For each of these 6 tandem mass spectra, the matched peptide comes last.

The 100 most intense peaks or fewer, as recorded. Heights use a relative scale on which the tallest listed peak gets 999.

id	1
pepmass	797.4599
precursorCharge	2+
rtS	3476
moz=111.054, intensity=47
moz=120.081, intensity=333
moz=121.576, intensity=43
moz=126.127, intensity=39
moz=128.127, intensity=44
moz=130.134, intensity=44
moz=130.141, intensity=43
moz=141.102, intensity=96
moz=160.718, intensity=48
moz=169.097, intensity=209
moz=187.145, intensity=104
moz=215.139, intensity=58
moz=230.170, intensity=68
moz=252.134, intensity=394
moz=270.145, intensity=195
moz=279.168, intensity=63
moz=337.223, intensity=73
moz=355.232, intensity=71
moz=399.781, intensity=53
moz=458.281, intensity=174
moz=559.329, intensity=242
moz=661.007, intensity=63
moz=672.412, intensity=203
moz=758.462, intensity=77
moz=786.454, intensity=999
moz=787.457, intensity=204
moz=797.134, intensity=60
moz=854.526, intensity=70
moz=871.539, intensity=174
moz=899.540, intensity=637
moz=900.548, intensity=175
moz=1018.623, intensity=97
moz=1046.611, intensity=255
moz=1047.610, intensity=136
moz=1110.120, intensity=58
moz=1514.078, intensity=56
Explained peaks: 279.168 (y2), 458.281 (b2), 559.329 (b3), 672.412 (b4), 786.454 (b5), 899.540 (b6), 1046.611 (b7), 758.462 (a5), 141.102 (internal-PA-CO), 169.097 (internal-PA), 187.145 (internal-TI-CO), 215.139 (internal-TI), 252.134 (internal-PAT-H2O), 270.145 (internal-PAT), 120.081 (imm F), 230.170 (cleaved tag), 126.127 (reporter), 128.127 (reporter), 130.134 (reporter), 130.141 (reporter), 787.457 (b5 M+1), 900.548 (b6 M+1), 1047.610 (b7 M+1)
Top hit: [TMT6plex]-IDTINLFPATLF
Estimated probability: 99%
Cleavage: one end was not made by the enzyme

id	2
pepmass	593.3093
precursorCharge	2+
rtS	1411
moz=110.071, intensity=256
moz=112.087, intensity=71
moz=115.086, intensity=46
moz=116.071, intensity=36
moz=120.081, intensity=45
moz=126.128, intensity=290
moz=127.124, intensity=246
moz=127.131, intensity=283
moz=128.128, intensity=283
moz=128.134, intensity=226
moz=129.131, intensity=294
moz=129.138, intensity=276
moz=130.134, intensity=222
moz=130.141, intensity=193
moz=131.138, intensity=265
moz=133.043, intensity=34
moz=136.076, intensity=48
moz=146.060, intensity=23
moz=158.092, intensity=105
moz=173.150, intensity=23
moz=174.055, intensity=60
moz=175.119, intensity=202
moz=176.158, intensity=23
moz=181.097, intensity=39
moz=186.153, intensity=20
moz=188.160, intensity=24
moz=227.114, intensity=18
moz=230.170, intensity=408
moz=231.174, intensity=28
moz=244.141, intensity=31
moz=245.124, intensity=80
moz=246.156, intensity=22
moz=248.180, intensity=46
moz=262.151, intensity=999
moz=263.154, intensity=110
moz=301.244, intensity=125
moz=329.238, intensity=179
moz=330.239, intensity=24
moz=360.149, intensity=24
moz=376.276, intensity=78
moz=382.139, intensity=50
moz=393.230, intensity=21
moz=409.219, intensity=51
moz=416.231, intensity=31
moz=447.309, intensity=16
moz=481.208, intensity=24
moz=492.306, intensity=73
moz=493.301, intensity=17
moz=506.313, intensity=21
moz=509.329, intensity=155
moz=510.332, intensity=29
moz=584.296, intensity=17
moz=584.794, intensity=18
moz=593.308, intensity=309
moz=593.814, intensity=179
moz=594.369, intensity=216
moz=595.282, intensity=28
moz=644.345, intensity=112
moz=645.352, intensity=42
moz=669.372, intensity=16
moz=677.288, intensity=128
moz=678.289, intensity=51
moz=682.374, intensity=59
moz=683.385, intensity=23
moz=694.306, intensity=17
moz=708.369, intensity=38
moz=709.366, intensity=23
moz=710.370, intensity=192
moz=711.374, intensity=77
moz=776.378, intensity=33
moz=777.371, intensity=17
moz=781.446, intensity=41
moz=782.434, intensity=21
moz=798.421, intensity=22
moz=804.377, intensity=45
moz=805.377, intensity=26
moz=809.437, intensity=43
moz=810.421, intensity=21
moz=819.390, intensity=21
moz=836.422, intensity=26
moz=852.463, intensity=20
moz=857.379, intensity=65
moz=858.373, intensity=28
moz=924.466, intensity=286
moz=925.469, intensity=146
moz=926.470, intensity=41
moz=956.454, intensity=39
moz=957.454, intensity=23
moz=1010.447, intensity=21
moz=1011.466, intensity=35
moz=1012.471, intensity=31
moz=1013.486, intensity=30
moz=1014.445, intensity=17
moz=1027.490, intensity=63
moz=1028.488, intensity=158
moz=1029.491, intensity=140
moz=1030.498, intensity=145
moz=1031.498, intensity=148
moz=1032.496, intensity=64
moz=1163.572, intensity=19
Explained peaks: 175.119 (y1), 262.151 (y2), 857.379 (y6), 329.238 (b1), 492.306 (b2), 710.370 (b3), 809.437 (b4), 924.466 (b5), 158.092 (y1-NH3), 244.141 (y2-H2O), 245.124 (y2-NH3), 360.149 (y3-NH3), 677.288 (y5-NH3), 301.244 (a1), 682.374 (a3), 781.446 (a4), 584.794 (p-NH3++), 593.308 (p++), 382.139 (internal-YW[Dioxidation]), 481.208 (internal-YW[Dioxidation]V), 112.087 (imm R-NH3), 136.076 (imm Y), 230.170 (cleaved tag), 126.128 (reporter), 127.124 (reporter), 127.131 (reporter), 128.128 (reporter), 128.134 (reporter), 129.131 (reporter), 129.138 (reporter), 130.134 (reporter), 130.141 (reporter), 131.138 (reporter), 231.174 (cleaved tag M+1), 263.154 (y2 M+1), 330.239 (b1 M+1), 593.814 (p++ M+1), 678.289 (y5-NH3 M+1), 711.374 (b3 M+1), 925.469 (b5 M+1), 926.470 (b5 M+2)
Top hit: [TMT6plex]-VYW[Dioxidation]VDSR
Estimated probability: 90%

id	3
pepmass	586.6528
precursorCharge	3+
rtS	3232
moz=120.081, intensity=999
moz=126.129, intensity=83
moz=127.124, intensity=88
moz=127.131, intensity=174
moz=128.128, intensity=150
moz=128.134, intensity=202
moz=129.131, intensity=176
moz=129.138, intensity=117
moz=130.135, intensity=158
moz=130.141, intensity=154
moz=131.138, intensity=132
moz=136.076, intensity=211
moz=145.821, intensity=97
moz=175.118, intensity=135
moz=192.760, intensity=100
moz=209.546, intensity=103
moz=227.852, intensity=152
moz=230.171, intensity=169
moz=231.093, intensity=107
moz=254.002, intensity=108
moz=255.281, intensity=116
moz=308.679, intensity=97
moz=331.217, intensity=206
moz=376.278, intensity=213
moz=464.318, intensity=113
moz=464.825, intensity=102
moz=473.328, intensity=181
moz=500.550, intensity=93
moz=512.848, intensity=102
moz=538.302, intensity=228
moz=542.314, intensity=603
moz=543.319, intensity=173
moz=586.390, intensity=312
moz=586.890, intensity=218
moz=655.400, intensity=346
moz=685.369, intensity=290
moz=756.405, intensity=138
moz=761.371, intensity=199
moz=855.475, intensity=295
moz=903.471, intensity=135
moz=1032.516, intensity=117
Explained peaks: 175.118 (y1), 538.302 (y4), 685.369 (y5), 756.405 (y6), 903.471 (y7), 1032.516 (y8), 331.217 (b1), 542.314 (b3), 655.400 (b4), 855.475 (b6), 120.081 (imm F), 136.076 (imm Y), 230.171 (cleaved tag), 126.129 (reporter), 127.124 (reporter), 127.131 (reporter), 128.128 (reporter), 128.134 (reporter), 129.131 (reporter), 129.138 (reporter), 130.135 (reporter), 130.141 (reporter), 131.138 (reporter), 543.319 (b3 M+1)
Top hit: [TMT6plex]-TPNLAEFAFSLYR
Estimated probability: 99%
Cleavage: one end was not made by the enzyme

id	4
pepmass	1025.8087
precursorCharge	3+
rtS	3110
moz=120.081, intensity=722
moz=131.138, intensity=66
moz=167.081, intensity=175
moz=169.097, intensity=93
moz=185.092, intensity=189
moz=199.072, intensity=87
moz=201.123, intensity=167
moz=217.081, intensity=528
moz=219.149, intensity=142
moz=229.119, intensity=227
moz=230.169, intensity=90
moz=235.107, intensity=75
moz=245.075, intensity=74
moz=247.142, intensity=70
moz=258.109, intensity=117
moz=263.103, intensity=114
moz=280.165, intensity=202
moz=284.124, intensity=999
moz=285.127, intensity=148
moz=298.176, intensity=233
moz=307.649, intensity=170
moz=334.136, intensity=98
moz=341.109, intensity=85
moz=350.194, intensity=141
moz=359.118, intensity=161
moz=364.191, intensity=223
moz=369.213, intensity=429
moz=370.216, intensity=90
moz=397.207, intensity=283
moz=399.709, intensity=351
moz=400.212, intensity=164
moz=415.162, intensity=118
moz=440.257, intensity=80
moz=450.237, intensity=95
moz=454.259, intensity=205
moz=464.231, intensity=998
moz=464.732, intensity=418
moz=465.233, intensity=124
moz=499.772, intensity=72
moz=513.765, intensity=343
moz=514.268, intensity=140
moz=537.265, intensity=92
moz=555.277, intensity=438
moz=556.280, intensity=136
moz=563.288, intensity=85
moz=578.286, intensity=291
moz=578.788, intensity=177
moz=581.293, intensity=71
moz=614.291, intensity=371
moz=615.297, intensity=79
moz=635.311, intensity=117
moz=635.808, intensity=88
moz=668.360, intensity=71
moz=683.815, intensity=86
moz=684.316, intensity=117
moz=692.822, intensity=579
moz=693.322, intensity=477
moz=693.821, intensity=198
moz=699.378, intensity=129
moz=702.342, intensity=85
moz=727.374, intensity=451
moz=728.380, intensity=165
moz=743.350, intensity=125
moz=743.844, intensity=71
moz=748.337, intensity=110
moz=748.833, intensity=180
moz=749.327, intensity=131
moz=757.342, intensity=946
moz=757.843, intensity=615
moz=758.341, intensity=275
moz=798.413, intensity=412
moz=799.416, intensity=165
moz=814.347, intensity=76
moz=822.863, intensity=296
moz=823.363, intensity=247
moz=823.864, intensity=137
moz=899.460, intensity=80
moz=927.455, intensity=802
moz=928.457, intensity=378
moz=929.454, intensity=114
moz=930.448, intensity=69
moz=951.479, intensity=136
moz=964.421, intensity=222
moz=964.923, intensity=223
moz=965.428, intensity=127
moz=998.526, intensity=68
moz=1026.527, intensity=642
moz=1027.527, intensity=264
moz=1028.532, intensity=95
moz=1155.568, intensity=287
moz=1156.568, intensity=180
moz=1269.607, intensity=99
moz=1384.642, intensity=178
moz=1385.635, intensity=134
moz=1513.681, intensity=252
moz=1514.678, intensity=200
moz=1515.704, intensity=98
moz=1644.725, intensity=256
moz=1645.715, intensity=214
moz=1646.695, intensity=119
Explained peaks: 454.259 (b2), 614.291 (b3), 307.649 (b3++), 727.374 (b4), 364.191 (b4++), 798.413 (b5), 399.709 (b5++), 927.455 (b6), 464.231 (b6++), 513.765 (b7++), 1155.568 (b8), 578.286 (b8++), 1269.607 (b9), 635.311 (b9++), 1384.642 (b10), 692.822 (b10++), 1513.681 (b11), 757.342 (b11++), 1644.725 (b12), 822.863 (b12++), 964.421 (b15++), 217.081 (y2-H2O), 683.815 (b10-H2O++), 748.337 (b11-H2O++), 748.833 (b11-NH3++), 814.347 (b12-NH3++), 699.378 (a4), 899.460 (a6), 167.081 (internal-PS-H2O), 169.097 (internal-PA), 185.092 (internal-PS), 201.123 (internal-SL), 219.149 (internal-FV-CO), 229.119 (internal-EV), 235.107 (internal-DF-CO), 245.075 (internal-DE), 247.142 (internal-FV), 258.109 (internal-AAD), 263.103 (internal-DF), 280.165 (internal-LPS-H2O), 284.124 (internal-PAD), 298.176 (internal-LPS), 341.109 (internal-END-H2O), 359.118 (internal-END), 369.213 (internal-PSLA), 397.207 (internal-PADL), 415.162 (internal-MPAD), 555.277 (internal-PSLAAD), 581.293 (internal-PADLPS), 120.081 (imm F), 230.169 (cleaved tag), 131.138 (reporter), 285.127 (internal-PAD M+1), 370.216 (internal-PSLA M+1), 400.212 (b5++ M+1), 464.732 (b6++ M+1), 465.233 (b6++ M+2), 514.268 (b7++ M+1), 556.280 (internal-PSLAAD M+1), 578.788 (b8++ M+1), 615.297 (b3 M+1), 635.808 (b9++ M+1), 684.316 (b10-H2O++ M+1), 693.322 (b10++ M+1), 693.821 (b10++ M+2), 728.380 (b4 M+1), 757.843 (b11++ M+1), 758.341 (b11++ M+2), 799.416 (b5 M+1), 823.363 (b12++ M+1), 823.864 (b12++ M+2), 928.457 (b6 M+1), 929.454 (b6 M+2), 964.923 (b15++ M+1), 965.428 (b15++ M+2), 1156.568 (b8 M+1), 1385.635 (b10 M+1), 1514.678 (b11 M+1), 1645.715 (b12 M+1)
Top hit: [TMT6plex]-SHC[Carbamidomethyl]IAEVENDEMPADLPSLAADFVES
Estimated probability: 99%
Cleavage: one end was not made by the enzyme

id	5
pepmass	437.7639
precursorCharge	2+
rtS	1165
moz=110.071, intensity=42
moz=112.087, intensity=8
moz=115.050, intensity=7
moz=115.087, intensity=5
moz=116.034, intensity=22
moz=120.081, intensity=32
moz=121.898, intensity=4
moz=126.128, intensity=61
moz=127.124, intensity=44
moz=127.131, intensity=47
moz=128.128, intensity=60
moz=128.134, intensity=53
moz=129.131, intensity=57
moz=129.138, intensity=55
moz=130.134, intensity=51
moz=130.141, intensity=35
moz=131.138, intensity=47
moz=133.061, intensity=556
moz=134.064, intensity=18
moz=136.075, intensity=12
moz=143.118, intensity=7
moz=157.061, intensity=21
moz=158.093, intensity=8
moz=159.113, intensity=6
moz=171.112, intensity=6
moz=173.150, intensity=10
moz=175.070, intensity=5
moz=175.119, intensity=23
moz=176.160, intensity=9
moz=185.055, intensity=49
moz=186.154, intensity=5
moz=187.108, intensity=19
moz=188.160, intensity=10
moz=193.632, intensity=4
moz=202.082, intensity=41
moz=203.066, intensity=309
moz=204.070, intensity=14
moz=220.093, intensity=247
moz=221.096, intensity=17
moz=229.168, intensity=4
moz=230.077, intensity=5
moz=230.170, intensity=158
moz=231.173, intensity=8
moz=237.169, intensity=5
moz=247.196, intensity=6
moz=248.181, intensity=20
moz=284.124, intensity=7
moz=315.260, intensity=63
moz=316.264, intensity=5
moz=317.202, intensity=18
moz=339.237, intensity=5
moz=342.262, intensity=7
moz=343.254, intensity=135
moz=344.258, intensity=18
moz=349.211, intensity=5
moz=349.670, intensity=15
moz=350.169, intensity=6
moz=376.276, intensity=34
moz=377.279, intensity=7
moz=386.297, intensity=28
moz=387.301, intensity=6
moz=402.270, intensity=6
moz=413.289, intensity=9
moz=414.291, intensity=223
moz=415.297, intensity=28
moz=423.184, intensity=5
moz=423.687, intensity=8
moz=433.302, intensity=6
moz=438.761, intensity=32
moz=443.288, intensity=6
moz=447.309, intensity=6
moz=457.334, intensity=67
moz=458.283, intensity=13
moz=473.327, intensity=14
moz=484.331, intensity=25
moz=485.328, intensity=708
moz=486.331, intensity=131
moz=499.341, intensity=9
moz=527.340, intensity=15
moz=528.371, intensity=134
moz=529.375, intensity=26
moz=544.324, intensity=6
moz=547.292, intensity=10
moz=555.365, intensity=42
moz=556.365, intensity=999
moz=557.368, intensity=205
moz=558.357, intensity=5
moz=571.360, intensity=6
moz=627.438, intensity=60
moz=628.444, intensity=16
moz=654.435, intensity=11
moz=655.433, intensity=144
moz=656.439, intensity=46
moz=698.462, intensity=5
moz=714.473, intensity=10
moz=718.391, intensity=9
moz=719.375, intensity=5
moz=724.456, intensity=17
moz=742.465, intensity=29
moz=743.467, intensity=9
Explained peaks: 133.061 (y1), 220.093 (y2), 343.254 (b1), 414.291 (b2), 485.328 (b3), 556.365 (b4), 655.433 (b5), 742.465 (b6), 115.050 (y1-H2O), 116.034 (y1-NH3), 202.082 (y2-H2O), 203.066 (y2-NH3), 724.456 (b6-H2O), 315.260 (a1), 386.297 (a2), 457.334 (a3), 528.371 (a4), 627.438 (a5), 714.473 (a6), 143.118 (internal-AV-CO), 159.113 (internal-VS-CO), 171.112 (internal-AV), 187.108 (internal-VS), 230.170 (cleaved tag), 126.128 (reporter), 127.124 (reporter), 127.131 (reporter), 128.128 (reporter), 128.134 (reporter), 129.131 (reporter), 129.138 (reporter), 130.134 (reporter), 130.141 (reporter), 131.138 (reporter), 134.064 (y1 M+1), 204.070 (y2-NH3 M+1), 221.096 (y2 M+1), 231.173 (cleaved tag M+1), 316.264 (a1 M+1), 344.258 (b1 M+1), 387.301 (a2 M+1), 415.297 (b2 M+1), 486.331 (b3 M+1), 529.375 (a4 M+1), 557.368 (b4 M+1), 628.444 (a5 M+1), 656.439 (b5 M+1), 743.467 (b6 M+1)
Top hit: [TMT6plex]-LAAAVSN
Estimated probability: 99%
Cleavage: one end was not made by the enzyme

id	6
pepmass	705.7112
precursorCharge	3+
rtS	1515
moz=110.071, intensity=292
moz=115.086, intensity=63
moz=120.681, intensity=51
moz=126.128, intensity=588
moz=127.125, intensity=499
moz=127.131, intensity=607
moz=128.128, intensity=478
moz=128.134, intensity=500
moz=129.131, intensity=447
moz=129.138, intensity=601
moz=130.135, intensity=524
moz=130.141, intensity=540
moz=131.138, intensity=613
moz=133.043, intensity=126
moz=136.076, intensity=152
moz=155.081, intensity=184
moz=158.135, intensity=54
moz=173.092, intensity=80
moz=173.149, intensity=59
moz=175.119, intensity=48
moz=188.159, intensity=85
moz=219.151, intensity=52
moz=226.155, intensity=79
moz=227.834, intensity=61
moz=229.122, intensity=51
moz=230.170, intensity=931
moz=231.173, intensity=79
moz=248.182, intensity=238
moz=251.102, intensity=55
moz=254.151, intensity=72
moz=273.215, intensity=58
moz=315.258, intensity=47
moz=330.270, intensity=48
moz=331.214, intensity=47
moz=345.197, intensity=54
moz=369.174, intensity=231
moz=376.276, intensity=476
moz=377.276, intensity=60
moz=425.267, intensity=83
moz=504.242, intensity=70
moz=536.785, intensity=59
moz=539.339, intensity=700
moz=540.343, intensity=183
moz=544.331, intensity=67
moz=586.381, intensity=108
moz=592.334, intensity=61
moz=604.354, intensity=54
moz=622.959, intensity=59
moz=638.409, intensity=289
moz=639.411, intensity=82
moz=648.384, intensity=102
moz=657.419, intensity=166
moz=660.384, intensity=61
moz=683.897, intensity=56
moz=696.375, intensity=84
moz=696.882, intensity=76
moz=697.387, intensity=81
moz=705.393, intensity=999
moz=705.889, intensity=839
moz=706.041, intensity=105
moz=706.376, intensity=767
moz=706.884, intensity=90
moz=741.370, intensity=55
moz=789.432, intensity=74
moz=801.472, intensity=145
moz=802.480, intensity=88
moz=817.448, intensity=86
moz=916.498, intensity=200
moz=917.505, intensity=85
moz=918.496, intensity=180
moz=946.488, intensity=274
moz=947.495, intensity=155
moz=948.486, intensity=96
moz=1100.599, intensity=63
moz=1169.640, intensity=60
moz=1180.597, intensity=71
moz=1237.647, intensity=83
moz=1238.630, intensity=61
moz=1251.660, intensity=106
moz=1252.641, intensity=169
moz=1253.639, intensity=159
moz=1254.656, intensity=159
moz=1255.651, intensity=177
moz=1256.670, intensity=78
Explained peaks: 376.276 (y1), 539.339 (y2), 638.409 (y3), 801.472 (y4), 916.498 (y5), 1169.640 (y8), 229.122 (b2), 586.381 (b3), 657.419 (b4), 817.448 (b5), 946.488 (b6), 918.496 (a6), 254.151 (internal-PGV), 369.174 (internal-PGVD), 544.331 (internal-DK[TMT6plex]A), 133.043 (imm C(cam)), 136.076 (imm Y), 230.170 (cleaved tag), 126.128 (reporter), 127.125 (reporter), 127.131 (reporter), 128.128 (reporter), 128.134 (reporter), 129.131 (reporter), 129.138 (reporter), 130.135 (reporter), 130.141 (reporter), 131.138 (reporter), 231.173 (cleaved tag M+1), 377.276 (y1 M+1), 540.343 (y2 M+1), 639.411 (y3 M+1), 802.480 (y4 M+1), 917.505 (y5 M+1), 947.495 (b6 M+1)
Top hit: LDK[TMT6plex]AC[Carbamidomethyl]EPGVDYVYK[TMT6plex]
Estimated probability: 99%

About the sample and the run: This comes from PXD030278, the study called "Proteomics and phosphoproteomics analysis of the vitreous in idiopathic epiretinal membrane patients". This one is from Homo sapiens. Vitreous lysed with protease and phosphatase inhibitors, acetone-precipitated, trypsin-digested, TMT-labelled, high-pH RP fractionated into 9 fractions, IMAC phosphopeptide enrichment; nanoLC-MS/MS on Orbitrap Exploris 480 with FAIMS, DDA HCD. Sample conditions: material: vitreous humor. Protease for the digest: trypsin. Instrument used: Orbitrap Exploris 480. Fragmentation used: HCD.